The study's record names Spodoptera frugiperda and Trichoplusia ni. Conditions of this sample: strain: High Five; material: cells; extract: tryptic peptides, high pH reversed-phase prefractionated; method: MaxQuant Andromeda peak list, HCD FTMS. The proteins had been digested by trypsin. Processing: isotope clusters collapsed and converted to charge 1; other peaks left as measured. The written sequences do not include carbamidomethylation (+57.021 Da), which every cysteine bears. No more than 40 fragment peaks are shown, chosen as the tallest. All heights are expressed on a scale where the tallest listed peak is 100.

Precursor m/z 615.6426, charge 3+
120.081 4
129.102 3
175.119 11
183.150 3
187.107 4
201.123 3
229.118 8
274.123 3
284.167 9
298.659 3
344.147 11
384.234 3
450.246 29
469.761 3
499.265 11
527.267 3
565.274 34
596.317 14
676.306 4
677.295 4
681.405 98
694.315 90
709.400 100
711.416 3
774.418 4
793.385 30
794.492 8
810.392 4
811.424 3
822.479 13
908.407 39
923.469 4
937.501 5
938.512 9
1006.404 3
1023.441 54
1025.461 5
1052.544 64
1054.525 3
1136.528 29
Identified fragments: 175.12: y(1) +R, 450.25: y(3) +FQ, 565.27: y(4) +D, 694.32: y(5) +E, 793.39: y(6) +V, 908.41: y(7) +D, 1023.44: y(8) +D, 1136.53: y(9) +L, 384.23: b(4), 499.27: b(5) +D, 596.32: b(6) +P, 298.66: b(6) 2+, 709.40: b(7) +I, 822.48: b(8) +L, 937.50: b(9) +D, 1052.54: b(10) +D, 676.31: y(5)-H2O, 677.30: y(5)-NH3, 1006.40: y(8)-NH3, 681.41: a(7), 794.49: a(8), 201.12: internal LD-CO, 229.12: internal LD, 344.15: internal LDD, 120.08: imm(F)
Rank 1: GGLRDPILDDVEDFQR
Estimated probability: 0.99
Backbone bonds with an ion: 11 of 15
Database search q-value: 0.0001
Order taken from the database: G1-R4, F14-Q15